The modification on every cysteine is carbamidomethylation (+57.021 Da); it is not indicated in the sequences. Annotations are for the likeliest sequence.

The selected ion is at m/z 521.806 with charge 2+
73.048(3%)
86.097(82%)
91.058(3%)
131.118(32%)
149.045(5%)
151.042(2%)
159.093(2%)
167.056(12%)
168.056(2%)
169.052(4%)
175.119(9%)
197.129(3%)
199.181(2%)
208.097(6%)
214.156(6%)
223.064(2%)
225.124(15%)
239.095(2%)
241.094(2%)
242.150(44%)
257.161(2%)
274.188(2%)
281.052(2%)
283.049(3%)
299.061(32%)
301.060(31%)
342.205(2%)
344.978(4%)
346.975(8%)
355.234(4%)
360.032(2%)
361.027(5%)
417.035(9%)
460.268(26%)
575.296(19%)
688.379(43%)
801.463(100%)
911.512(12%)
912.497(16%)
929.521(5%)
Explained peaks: [(175.12, "y1+ +R"), (274.19, "y2+ +V"), (460.27, "y3+ +W"), (575.30, "y4+ +D"), (688.38, "y5+ +I"), (801.46, "y6+ +I"), (929.52, "y7+ +Q"), (242.15, "b2+ +LQ"), (355.23, "b3+ +I"), (257.16, "y2-NH3+"), (911.51, "y7-H2O+"), (912.50, "y7-NH3+"), (225.12, "b2-NH3+"), (214.16, "a2+"), (342.21, "int. IID"), (86.10, "imm L/I"), (159.09, "imm W")]
ID: LQIIDWVR, 99%
Elemental formula: C49H79N13O12; Monoisotopic mass: 1041.5971 Da; Backbone bonds with an ion: 7 of 7; Stretches of unproven order: none

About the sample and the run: Sample origin: Enterobacter cloacae. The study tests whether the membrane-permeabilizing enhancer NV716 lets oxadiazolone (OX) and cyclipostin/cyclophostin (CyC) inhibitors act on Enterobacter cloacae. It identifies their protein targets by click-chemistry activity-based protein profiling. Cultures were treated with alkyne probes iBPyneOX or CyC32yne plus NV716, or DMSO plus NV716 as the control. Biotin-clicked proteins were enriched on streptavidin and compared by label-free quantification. Sample conditions: strain: ATCC 23355; material: cell lysate; extract: streptavidin enrichment of click-labelled proteins. For digestion, trypsin was used. The mass spectrometer was Q Exactive Plus. These are deconvoluted peaks, so an ion of higher charge, the precursor included, can appear at its 1+ m/z.